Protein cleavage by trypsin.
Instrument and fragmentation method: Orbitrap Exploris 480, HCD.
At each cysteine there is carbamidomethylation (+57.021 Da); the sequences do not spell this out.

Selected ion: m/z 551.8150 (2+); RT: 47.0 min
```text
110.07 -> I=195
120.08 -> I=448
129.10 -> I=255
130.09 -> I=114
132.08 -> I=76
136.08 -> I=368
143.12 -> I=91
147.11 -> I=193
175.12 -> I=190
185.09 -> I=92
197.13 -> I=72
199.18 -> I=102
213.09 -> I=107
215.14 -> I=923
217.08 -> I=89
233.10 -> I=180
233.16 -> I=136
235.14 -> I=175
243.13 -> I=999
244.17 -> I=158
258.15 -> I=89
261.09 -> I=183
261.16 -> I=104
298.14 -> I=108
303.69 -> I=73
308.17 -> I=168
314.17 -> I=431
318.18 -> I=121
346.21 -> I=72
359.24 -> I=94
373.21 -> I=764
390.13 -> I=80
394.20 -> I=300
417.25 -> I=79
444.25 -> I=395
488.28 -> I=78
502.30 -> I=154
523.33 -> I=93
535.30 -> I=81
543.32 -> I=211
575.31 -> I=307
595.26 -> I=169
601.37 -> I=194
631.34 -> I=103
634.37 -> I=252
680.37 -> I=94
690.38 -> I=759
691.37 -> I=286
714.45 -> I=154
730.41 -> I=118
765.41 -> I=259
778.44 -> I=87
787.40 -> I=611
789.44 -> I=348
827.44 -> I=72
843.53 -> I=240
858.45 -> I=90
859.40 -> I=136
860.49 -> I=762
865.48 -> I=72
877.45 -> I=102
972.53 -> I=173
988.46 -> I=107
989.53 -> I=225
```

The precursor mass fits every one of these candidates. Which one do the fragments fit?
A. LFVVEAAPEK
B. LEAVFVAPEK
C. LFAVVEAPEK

Candidate B. b and y ions that find a matching peak: 7 for A, 11 for B and 6 for C.

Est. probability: 90%
Ion assignments: 120.08 imm F, 129.10 y1-H2O, 130.09 y1-NH3, 147.11 y1, 215.14 a2, 243.13 b2, 258.15 y2-H2O, 298.14 int APE, 314.17 b3, 318.18 int AVF, 346.21 int VFV, 373.21 y3, 417.25 int AVFV, 444.25 y4, 543.32 y5, 690.38 y6, 730.41 b7, 789.44 y7, 860.49 y8, 989.53 y9